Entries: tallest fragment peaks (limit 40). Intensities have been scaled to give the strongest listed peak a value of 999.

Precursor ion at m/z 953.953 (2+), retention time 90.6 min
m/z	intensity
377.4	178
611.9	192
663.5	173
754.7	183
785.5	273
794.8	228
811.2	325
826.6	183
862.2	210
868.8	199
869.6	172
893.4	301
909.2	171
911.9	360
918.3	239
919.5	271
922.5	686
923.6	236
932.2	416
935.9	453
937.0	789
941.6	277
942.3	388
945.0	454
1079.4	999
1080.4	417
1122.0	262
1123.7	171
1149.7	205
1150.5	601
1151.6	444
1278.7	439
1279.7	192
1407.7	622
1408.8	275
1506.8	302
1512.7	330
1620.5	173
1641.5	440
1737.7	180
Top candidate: NATNVEQSFMTM(ox)AAEIK(+6) - 0.80 or NATNVEQSFM(ox)TMAAEIK(+6) - 0.20
Source protein: Ras-related protein Rab-1A (Rab1a, P62821) | Position in protein: 157-173
Peak annotations (top candidate):
mz,ion
377.4,y3-H2O
785.5,y7
811.2,y14++
945.0,parent-H2O++
1150.5,y10
1151.6,y10 M+1
1278.7,y11
1279.7,y11 M+1
1407.7,y12
1408.8,y12 M+1
1506.8,y13
1512.7,b14
1737.7,b16-NH3

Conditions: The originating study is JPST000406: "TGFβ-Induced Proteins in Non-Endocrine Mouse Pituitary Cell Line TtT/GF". Sample source (organism): Mus musculus. Sample conditions: strain: TtT/GF; material: cultured cells; silac mix: vehicle (light) and TGFβ (heavy); fraction: fraction 4. The protein sample was treated with trypsin for digestion. MS used: LTQ Orbitrap. Expect fragment mass errors of up to 0.5 m/z.